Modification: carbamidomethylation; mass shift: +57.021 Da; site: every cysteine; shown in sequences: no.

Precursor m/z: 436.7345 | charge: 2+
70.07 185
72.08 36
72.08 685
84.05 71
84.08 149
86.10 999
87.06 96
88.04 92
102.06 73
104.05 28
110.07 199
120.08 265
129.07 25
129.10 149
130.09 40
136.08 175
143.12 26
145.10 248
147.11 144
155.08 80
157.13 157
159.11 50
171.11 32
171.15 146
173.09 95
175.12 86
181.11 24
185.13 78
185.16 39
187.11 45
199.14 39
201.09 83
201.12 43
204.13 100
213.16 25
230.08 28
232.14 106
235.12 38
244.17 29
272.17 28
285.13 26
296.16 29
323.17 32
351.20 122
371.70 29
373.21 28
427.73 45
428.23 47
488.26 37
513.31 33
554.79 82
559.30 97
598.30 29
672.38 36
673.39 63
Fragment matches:
y1 +K	147.11
y2 +G	204.13
y3 +F	351.20
y4 +H	488.26
y5 +A	559.30
y6 +L	672.38
b2 +EA	201.09
y1-18	129.10
y1-17	130.09
y2-17	187.11
b3-18	296.16
a1	102.06
a2	173.09
p-18(2+)	427.73
internal-AL-28	157.13
internal-AL	185.13
internal-HF	285.13
imm E-18	84.05
imm K-17	84.08
imm L/I	86.10
imm H	110.07
imm F	120.08
p-18(2+) isotope	428.23
What it could be:
1. EALAHFGK 99%
Modifications: none
Bonds covered: 6 of 7

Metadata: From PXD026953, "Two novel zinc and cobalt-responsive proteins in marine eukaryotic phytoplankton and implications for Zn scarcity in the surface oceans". Sample conditions: organism: Thalassiosira pseudonana; strain: CCMP1335; material: whole cells; treatment: zinc added (no cobalt); time: log phase; medium: EDTA-buffered trace metal seawater medium. The digestion used trypsin. Instrument: Q Exactive.